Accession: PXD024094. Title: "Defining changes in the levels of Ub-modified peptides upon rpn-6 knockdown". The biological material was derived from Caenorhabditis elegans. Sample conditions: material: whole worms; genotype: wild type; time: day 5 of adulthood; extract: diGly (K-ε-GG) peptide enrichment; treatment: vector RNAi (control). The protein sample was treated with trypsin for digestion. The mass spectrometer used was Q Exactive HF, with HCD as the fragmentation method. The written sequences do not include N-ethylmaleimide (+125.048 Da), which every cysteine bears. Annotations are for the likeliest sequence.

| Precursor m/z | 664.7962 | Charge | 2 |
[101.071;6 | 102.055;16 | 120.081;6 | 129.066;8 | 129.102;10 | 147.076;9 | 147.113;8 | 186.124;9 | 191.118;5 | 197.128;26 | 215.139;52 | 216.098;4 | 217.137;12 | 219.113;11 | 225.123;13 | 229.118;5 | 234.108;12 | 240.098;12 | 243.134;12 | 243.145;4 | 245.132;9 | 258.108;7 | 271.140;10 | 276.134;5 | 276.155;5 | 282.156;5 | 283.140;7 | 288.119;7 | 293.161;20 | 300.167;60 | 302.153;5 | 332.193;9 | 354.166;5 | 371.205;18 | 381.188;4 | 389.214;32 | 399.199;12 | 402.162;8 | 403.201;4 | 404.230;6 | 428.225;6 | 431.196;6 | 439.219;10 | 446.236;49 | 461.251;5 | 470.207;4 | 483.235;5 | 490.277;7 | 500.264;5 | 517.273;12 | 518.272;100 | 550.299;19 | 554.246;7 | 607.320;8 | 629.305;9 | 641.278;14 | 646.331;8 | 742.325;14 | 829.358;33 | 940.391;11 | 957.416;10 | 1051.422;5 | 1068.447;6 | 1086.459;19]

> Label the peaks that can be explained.
147.113 y1 +K, 276.155 y2 +E, 439.219 y3 +Y, 554.246 y4 +D, 641.278 y5 +S, 742.325 y6 +T, 829.358 y7 +S, 957.416 y8 +Q, 1086.459 y9 +E, 243.134 b2 +EI, 129.102 y1-H2O, 940.391 y8-NH3, 470.207 y8-H2O²⁺, 1068.447 y9-H2O, 225.123 b2-H2O, 354.166 b3-H2O, 102.055 a1, 215.139 a2, 101.071 Imm-Q

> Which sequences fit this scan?
EIEQSTSDYEK (confidence 0.99)